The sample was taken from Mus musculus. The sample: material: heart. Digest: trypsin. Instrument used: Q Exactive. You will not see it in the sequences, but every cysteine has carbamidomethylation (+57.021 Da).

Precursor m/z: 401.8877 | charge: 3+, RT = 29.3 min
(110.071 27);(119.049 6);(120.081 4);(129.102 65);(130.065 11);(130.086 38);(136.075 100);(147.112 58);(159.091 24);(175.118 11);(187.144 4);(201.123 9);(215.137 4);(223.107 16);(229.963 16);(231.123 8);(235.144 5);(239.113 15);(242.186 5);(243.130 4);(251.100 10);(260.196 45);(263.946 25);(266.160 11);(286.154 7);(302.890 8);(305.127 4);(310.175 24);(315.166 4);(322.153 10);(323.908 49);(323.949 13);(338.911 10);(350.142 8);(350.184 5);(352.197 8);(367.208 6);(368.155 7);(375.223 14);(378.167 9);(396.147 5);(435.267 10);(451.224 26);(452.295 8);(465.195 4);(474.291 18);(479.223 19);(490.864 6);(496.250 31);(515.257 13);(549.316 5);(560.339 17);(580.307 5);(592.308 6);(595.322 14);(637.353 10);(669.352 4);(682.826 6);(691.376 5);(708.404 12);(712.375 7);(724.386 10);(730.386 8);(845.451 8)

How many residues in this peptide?
The peptide has 9 residues.

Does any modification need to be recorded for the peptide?
No modifications to list.

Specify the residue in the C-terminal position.
K = lysine.

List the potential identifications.
* KETHIVWYK: high, 99%

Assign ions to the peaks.
110.071: immonium H; 129.102: y1-H2O; 130.086: y1-NH3; 136.075: immonium Y; 147.112: y1; 159.091: immonium W; 310.175: y2; 352.197: int(THI); 368.155: int(ETH); 479.223: b4-NH3; 496.250: b4; 592.308: b5-NH3; 595.322: y4; 691.376: b6-NH3; 708.404: b6
Likely also present: KHTLSYVDIK, charge 3, m/z 401.89; its peaks: 260.196: y2; 266.160: b2; 367.208: b3; 375.223: y3; 474.291: y4; 637.353: y5; 724.386: y6; 730.386: b6